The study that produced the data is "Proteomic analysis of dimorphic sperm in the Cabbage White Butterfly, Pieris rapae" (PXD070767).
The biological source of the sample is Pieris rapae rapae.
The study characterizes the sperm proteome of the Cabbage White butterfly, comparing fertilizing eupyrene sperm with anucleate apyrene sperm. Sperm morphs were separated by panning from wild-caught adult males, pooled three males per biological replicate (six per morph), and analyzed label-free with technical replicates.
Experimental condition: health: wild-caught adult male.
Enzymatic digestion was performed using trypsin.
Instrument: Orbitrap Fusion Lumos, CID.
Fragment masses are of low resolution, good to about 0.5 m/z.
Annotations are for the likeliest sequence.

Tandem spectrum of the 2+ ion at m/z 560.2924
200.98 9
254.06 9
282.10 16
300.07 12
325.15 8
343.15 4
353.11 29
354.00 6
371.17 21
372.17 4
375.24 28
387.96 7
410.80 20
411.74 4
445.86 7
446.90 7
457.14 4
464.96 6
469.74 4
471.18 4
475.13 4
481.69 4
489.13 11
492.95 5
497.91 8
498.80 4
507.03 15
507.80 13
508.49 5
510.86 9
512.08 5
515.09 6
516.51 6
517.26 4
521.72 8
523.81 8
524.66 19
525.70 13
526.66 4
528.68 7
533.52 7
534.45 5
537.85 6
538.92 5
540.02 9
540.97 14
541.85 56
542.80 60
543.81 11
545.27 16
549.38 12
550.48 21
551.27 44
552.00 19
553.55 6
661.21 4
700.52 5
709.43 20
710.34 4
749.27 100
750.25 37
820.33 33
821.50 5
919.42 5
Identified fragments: {"200.98": "b2+", "282.10": "b3-H2O+", "300.07": "b3+", "343.15": "a4+", "353.11": "b4-H2O+", "354.00": "b4-H2O+ isotope", "371.17": "b4+", "372.17": "b4+ isotope", "375.24": "y6++", "410.80": "y7++", "471.18": "y4-H2O+", "489.13": "y4+", "551.27": "prec-H2O++", "749.27": "y6+", "750.25": "y6+ isotope", "820.33": "y7+", "821.50": "y7+ isotope", "919.42": "y8+"}
Peptide call: EAVAPYTNVR
Match confidence: 98%
Also possible: none close
Calculated monoisotopic mass: 1118.5720 Da
Intensity explained: 45%
Backbone bonds with an ion: 4 of 9
Order not fixed by the main ion series: E1-A2, P5-Y6, T7-R10